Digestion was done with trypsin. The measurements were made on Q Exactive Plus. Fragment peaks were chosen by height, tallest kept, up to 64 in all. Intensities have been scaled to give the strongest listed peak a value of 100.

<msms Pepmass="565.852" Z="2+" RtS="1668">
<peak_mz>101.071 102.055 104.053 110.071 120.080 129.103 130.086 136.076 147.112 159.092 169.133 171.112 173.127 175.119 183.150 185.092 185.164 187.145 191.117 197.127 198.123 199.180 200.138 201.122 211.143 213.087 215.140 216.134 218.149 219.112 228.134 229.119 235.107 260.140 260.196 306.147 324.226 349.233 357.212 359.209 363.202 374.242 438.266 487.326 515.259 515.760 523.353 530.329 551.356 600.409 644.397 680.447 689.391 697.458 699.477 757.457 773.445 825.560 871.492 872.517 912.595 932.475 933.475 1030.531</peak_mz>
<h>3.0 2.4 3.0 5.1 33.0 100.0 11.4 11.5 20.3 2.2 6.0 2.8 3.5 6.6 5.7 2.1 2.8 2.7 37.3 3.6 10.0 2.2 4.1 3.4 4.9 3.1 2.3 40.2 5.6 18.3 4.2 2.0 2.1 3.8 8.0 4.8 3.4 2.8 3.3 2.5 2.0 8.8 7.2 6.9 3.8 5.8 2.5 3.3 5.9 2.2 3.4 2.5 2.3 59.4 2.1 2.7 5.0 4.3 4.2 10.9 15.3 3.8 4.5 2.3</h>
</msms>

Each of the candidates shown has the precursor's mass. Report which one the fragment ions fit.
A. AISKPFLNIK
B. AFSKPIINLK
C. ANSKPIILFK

Answer: B (AFSKPIINLK). Matched b and y ion counts: 7 for A, 14 for B and 2 for C.

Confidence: near certain, 99%
Matched peaks: 129.103 (y1-H2O); 697.458 (y6); 216.134 (internal-SK); 191.117 (a2); 120.080 (imm. F); 147.112 (y1); 219.112 (b2); 912.595 (y8); 130.086 (y1-NH3); 198.123 (internal-SK-H2O); 374.242 (y3); 260.196 (y2); 487.326 (y4); 551.356 (internal-PIINL); 183.150 (internal-PI-CO); 211.143 (internal-PI); 306.147 (b3); 825.560 (y7); 871.492 (b8); 228.134 (internal-IN); 200.138 (internal-IN-CO); 324.226 (internal-PII); 530.329 (y9^2+); 357.212 (y3-NH3); 349.233 (y6^2+); 757.457 (b7); 680.447 (y6-NH3); 600.409 (y5); 235.107 (internal-FS); 363.202 (internal-FSK)